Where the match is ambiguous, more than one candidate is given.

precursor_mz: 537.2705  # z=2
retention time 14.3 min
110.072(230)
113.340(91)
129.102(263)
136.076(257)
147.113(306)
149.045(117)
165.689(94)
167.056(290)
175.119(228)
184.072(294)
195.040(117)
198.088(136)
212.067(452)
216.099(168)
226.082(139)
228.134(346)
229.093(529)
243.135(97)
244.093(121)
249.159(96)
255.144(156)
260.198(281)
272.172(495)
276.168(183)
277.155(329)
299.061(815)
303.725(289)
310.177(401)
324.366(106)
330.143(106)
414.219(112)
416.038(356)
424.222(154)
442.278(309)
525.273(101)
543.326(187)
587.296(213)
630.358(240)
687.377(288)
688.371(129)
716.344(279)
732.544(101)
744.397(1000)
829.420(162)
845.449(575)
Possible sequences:
* NNTGGSTGLPR (confident, 99%)
Modified residues: none; Chemical formula: C42H72N16O17; Calculated mass: 1072.5261 Da; Precursor error: +0.3 ppm; Bond coverage: 8 of 10; Organism: Homo sapiens; Neutral mass: 1072.526 Da; Order taken from the database: G8-L9
Peak labels:
110.072(230) "n/a"
113.340(91) "n/a"
129.102(263) "n/a"
136.076(257) "n/a"
147.113(306) "n/a"
149.045(117) "n/a"
165.689(94) "n/a"
167.056(290) "n/a"
175.119(228) "y1"
184.072(294) "n/a"
195.040(117) "n/a"
198.088(136) "internal TGG-18"
212.067(452) "b2-17"
216.099(168) "internal TGG"
226.082(139) "n/a"
228.134(346) "n/a"
229.093(529) "b2"
243.135(97) "n/a"
244.093(121) "n/a"
249.159(96) "n/a"
255.144(156) "y2-17"
260.198(281) "n/a"
272.172(495) "y2"
276.168(183) "n/a"
277.155(329) "n/a"
299.061(815) "n/a"
303.725(289) "n/a"
310.177(401) "n/a"
324.366(106) "n/a"
330.143(106) "b3"
414.219(112) "y9-18^2+"
416.038(356) "n/a"
424.222(154) "n/a"
442.278(309) "y4"
525.273(101) "n/a"
543.326(187) "y5"
587.296(213) "n/a"
630.358(240) "y6"
687.377(288) "y7"
688.371(129) "n/a"
716.344(279) "n/a"
732.544(101) "n/a"
744.397(1000) "y8"
829.420(162) "n/a"
845.449(575) "y9"

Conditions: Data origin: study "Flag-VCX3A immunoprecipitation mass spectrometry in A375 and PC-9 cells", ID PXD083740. The sample was taken from Homo sapiens. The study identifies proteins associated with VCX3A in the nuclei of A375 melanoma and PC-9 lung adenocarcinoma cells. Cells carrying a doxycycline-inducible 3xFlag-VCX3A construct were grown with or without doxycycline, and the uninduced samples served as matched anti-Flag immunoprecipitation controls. Sample conditions: material: nuclear extract; genotype: doxycycline-inducible 3xFlag-VCX3A; extract: anti-Flag immunoprecipitate. The protease here was trypsin. MS2 spectra: HCD, acquired on Q Exactive HF.